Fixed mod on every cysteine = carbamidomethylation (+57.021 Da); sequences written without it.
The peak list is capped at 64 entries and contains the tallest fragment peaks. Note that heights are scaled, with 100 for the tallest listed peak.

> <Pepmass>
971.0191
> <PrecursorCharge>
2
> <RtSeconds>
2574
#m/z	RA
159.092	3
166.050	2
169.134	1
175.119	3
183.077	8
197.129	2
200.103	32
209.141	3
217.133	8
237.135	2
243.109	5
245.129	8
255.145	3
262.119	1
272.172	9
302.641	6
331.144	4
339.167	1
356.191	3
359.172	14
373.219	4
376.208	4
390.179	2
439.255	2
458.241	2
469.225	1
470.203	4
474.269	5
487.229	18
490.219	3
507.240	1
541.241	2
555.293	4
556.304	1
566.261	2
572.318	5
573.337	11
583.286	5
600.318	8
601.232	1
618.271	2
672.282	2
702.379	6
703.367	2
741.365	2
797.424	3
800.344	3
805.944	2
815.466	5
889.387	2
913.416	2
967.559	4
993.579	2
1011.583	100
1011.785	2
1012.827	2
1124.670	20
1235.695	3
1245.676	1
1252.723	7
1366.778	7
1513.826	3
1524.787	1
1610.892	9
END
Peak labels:
* 169.134 = internal PV-CO
* 175.119 = y1
* 183.077 = b2-NH3
* 197.129 = internal PV
* 200.103 = b2
* 217.133 = internal PF-CO
* 243.109 = internal NQ
* 245.129 = internal PF
* 255.145 = y2-NH3
* 262.119 = internal FN
* 272.172 = y2
* 331.144 = b3
* 356.191 = y3-NH3
* 359.172 = internal PFN
* 373.219 = y3
* 390.179 = internal FNQ
* 439.255 = internal PVLE
* 474.269 = y4
* 487.229 = internal PFNQ
* 556.304 = y5-NH3
* 573.337 = y5
* 600.318 = internal PFNQL
* 672.282 = b6-NH3
* 702.379 = y6
* 800.344 = b7-NH3
* 805.944 = y14++
* 815.466 = y7
* 993.579 = y9-H2O
* 1011.583 = y9
* 1124.670 = y10
* 1235.695 = y11-NH3
* 1252.723 = y11
* 1366.778 = y12
* 1513.826 = y13
* 1610.892 = y14
Rank 1: AQMPFNQLPVLEVTTPR (0.99)
PTMs: none
Molecular formula: C87H141N23O25S
Theoretical neutral mass: 1940.0190 Da
Mass error: +2.4 ppm
Bond coverage: 14 of 16
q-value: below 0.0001
From protein: Prostaglandin H2 D isomerase (EmuJ_000459050, A0A068Y500)
Position in protein: 50-66
Measured neutral mass: 1940.024 Da
Order not shown by the fragments: A1-Q2, P9-V10

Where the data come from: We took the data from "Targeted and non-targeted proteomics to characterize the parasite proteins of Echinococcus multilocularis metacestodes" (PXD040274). Source organism: Echinococcus multilocularis. The sample: material: metacestode vesicle tissue; method: nanoLC C18, Q Exactive, data-dependent label-free. The enzyme used for digestion was trypsin. Fragmentation type: HCD.